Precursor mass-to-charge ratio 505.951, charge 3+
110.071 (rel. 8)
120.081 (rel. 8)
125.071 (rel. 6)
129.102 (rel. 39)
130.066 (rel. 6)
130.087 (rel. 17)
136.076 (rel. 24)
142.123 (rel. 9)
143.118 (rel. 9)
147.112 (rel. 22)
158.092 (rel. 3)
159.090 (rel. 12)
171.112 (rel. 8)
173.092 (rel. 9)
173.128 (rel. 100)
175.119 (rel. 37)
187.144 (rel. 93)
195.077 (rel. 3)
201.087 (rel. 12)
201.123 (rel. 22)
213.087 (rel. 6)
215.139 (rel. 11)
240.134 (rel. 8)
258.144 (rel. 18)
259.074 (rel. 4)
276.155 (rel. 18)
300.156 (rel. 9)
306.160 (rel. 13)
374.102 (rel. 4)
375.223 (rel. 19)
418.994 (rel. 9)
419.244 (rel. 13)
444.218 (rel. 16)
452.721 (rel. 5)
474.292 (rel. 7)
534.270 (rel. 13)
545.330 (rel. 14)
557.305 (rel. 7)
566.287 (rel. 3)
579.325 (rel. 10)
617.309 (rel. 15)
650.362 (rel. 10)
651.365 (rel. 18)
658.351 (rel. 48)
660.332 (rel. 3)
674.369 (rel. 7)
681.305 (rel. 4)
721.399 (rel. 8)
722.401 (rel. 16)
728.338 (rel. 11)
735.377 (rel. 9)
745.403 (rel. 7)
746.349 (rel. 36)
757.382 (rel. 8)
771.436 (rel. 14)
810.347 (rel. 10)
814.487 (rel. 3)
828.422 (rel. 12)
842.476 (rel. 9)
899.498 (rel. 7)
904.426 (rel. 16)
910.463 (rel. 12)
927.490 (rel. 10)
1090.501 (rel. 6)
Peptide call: TLTRADLAEAVVEK - very high, 99%
Calculated mass: 1514.8304 Da
Intensity explained: 39%
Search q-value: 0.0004
Measured neutral mass: 1514.831 Da
What each peak is:
129.102,y1-H2O
130.066,y2-NH3^2
130.087,y1-NH3
147.112,y1
187.144,a2
215.139,b2
258.144,y2-H2O
276.155,y2
300.156,ADL internal
375.223,y3
444.218,TRAD internal
474.292,y4
545.330,y5
658.351,b6
674.369,y6
745.403,y7
771.436,b7
842.476,b8

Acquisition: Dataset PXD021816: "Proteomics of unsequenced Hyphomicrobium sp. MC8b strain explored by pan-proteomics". Taxonomy: Hyphomicrobium sp. MC8b. Sample details: strain: MC8b; material: cells; medium: mineral minimal medium; time: exponential phase; genome: PRJEB40967. The enzyme used for digestion was trypsin. Acquired on Q Exactive HF.